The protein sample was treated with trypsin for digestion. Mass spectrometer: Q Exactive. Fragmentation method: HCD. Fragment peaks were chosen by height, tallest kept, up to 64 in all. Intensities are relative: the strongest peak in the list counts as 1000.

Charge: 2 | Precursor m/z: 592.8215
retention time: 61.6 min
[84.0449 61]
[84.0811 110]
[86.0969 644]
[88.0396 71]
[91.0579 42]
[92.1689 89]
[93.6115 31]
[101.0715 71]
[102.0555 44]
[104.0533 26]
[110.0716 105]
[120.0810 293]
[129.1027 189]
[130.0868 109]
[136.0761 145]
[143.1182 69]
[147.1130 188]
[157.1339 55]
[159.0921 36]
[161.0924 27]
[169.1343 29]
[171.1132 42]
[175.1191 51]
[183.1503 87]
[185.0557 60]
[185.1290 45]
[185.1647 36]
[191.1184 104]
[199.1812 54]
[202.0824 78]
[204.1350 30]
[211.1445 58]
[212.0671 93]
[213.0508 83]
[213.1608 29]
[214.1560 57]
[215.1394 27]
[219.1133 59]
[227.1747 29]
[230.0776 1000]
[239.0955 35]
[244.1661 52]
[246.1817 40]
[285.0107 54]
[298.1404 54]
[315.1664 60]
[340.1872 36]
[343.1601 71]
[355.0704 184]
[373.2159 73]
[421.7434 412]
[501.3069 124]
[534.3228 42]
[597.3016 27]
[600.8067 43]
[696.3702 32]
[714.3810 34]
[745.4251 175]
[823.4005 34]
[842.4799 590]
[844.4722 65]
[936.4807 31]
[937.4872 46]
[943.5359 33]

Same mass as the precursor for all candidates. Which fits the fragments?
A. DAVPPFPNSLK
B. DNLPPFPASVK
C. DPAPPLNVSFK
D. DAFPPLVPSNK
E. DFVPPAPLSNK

Candidate B: DNLPPFPASVK.

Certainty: near certain, 99%
Labelled peaks: {"147.1130": "y1", "246.1817": "y2", "501.3069": "y5", "745.4251": "y7", "373.2159": "y7(2+)", "842.4799": "y8", "421.7434": "y8(2+)", "230.0776": "b2", "343.1601": "b3", "129.1027": "y1-H2O", "130.0868": "y1-NH3", "212.0671": "b2-H2O", "213.0508": "b2-NH3", "88.0396": "a1", "202.0824": "a2", "315.1664": "a3", "183.1503": "LP-CO internal", "211.1445": "LP internal", "597.3016": "PPFPAS internal", "84.0811": "immonium K-NH3", "86.0969": "immonium L/I", "120.0810": "immonium F"}